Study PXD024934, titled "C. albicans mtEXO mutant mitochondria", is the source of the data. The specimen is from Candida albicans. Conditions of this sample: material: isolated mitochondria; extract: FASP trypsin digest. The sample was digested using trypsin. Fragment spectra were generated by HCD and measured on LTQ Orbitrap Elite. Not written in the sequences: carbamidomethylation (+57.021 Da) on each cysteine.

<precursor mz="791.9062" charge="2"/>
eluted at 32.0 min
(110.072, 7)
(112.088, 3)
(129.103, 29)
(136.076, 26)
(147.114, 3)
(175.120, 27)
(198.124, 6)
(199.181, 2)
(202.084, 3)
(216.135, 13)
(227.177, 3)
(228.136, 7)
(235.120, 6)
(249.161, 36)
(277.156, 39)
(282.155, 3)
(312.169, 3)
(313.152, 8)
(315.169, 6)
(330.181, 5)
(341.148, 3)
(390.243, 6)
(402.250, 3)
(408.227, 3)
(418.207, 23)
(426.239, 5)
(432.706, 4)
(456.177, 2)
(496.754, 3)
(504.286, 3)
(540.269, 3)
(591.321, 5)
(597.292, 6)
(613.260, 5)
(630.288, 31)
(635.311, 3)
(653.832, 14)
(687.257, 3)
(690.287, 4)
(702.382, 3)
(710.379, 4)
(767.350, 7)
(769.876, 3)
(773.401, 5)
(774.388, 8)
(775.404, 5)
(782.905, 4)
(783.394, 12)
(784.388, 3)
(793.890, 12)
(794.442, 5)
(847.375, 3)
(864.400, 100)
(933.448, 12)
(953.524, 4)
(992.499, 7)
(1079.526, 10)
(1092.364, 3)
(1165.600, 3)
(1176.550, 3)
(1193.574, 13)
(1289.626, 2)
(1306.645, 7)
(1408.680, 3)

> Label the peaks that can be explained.
864.400: y7
277.156: b2
249.161: a2
630.288: y5
175.120: y1
136.076: imm(Y)
418.207: y3
653.832: y11++
216.135: int. SK
1193.574: y10
783.394: precursor-NH3++
1079.526: y9
110.072: imm(H)
992.499: y8
767.350: y6
228.136: int. LN
1306.645: y11
235.120: int. PH
390.243: b3
198.124: int. SK-H2O
597.292: y10++
315.169: int. LNS
613.260: y5-NH3
591.321: b5
330.181: int. NSK
710.379: y12++
782.905: precursor-H2O++
953.524: b8
690.287: int. PHPDQD
432.706: y7++
540.269: y9++
847.375: y7-NH3
496.754: y8++
1165.600: b10
702.382: b6-NH3
227.177: int. LL
504.286: b4
202.084: int. NS
312.169: int. NSK-H2O
1408.680: b12
341.148: int. PDQ
112.088: imm(R-NH3)
1176.550: y10-NH3
456.177: int. PDQD
199.181: int. LL-CO
1289.626: y11-NH3

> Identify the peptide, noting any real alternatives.
* YLLNSKPHPDQDR - 0.99

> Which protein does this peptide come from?
Very long-chain fatty acid transport protein (FAT1, Q59NN4), residues 337 to 349.

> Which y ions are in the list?
y1, y3, y5, y6, y7, y8, y9, y10, y11 and y12.